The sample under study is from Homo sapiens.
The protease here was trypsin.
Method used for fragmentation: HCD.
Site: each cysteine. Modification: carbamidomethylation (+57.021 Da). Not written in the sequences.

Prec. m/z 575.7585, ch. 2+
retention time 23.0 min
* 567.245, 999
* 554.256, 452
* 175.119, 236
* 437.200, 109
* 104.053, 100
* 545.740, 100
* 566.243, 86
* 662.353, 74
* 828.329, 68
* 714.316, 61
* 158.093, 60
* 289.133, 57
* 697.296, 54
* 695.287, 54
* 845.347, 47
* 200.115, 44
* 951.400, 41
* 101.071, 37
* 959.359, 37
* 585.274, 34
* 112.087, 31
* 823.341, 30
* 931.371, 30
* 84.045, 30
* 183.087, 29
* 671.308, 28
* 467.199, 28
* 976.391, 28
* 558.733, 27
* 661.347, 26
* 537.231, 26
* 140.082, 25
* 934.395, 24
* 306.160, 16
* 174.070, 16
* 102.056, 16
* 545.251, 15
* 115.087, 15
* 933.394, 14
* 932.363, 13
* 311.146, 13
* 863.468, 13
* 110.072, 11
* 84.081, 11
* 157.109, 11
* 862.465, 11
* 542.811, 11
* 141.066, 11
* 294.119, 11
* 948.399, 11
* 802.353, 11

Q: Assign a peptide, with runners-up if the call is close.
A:
  [Carbamyl]-RQQEEMMR | secure, 99%

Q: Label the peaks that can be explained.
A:
567.245 → precursor-NH3^2
175.119 → y1
437.200 → y3
104.053 → Imm-M
566.243 → y4
828.329 → b6-NH3
714.316 → b5
158.093 → y1-NH3
289.133 → y2-NH3
697.296 → b5-NH3
695.287 → y5
200.115 → b1
951.400 → y7
101.071 → Imm-Q
585.274 → b4
112.087 → Imm-R-NH3
823.341 → y6
84.045 → Imm-E-H2O
467.199 → y7-H2O^2
976.391 → b7
306.160 → y2
102.056 → Imm-E
933.394 → y7-H2O
311.146 → b2-NH3
157.109 → y1-H2O
948.399 → a7

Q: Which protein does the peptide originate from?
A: Non-POU domain-containing octamer-binding protein (NONO, Q15233), residues 357 to 364.

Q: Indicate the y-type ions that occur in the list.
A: y1, y2, y3, y4, y5, y6 and y7.

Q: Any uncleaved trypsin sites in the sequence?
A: The sequence shows 1: after R1.

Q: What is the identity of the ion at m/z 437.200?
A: m/z 437.200 corresponds to y3, i.e. the last 3 residues (MMR), charge 1+.